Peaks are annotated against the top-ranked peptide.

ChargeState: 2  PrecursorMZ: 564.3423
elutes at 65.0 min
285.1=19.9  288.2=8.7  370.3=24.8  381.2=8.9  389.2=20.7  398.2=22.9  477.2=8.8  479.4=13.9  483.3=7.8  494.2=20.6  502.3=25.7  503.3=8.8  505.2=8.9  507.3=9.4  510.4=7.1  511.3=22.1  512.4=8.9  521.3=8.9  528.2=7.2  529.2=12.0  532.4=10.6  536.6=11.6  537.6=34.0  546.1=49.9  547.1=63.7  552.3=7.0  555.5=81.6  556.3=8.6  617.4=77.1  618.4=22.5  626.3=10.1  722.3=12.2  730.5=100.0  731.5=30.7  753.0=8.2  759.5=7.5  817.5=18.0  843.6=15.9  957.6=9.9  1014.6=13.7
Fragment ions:
* 288.2 = y2
* 389.2 = y3
* 502.3 = y4
* 617.4 = y5
* 730.5 = y6
* 843.6 = y7
* 957.6 = y8
* 479.4 = y8^2+
* 1014.6 = y9
* 285.1 = b3
* 398.2 = b4
* 511.3 = b5
* 626.3 = b6
* 381.2 = b4-17
* 494.2 = b5-17
* 722.3 = b7-17
* 370.3 = a4
* 483.3 = a5
* 555.5 = precursor-18^2+
* 503.3 = y4 isotope
* 512.4 = b5 isotope
* 618.4 = y5 isotope
* 731.5 = y6 isotope
Best match: IGNLLDLTLR
Conf.: very strong, 99%
Monoisotopic mass: 1126.6710 Da; Precursor error: -0.9 ppm; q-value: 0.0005; Measured neutral mass: 1126.670 Da; Residues whose order the peaks leave open: L9-R10

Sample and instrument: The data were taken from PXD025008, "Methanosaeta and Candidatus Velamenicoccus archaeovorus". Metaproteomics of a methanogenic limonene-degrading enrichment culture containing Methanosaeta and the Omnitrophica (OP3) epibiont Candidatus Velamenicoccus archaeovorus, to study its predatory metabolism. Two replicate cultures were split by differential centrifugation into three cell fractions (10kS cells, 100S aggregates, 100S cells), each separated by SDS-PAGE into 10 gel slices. Recorded for this sample: run type: fraction series; organism: Methanosaeta and Candidatus Velamenicoccus archaeovorus (enrichment culture); material: cells; medium: methanogenic medium with limonene as carbon source; fraction: gel slice 02. Proteolysis was carried out with trypsin. Run on LTQ Orbitrap Velos, fragmented with CID. Fragment tolerance: 0.5 m/z.